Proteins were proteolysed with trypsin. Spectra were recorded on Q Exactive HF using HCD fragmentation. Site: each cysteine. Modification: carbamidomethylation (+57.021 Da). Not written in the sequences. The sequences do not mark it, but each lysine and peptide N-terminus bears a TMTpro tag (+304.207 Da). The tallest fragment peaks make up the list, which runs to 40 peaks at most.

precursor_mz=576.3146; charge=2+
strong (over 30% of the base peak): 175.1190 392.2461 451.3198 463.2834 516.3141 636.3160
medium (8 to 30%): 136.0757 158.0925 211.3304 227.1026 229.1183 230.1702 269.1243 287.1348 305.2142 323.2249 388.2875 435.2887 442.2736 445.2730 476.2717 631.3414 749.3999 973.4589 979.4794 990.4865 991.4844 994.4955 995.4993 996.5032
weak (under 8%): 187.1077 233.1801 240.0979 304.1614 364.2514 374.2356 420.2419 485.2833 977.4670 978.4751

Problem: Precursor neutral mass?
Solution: The value is 1150.615 Da, the product of (m/z − 1.00728) and 2.

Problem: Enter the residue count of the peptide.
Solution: Residues: 7.

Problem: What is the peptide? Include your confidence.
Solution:
1. SEDLVER (99%)

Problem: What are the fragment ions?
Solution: y1 = 175.12; y4 = 516.31; b3 = 636.32; b1 = 392.25; whole tag = 305.21; b4 = 749.40; y1-NH3 = 158.09; y5 = 631.34; y2-NH3 = 287.13; int. DL = 229.12; y2 = 304.16; a1 = 364.25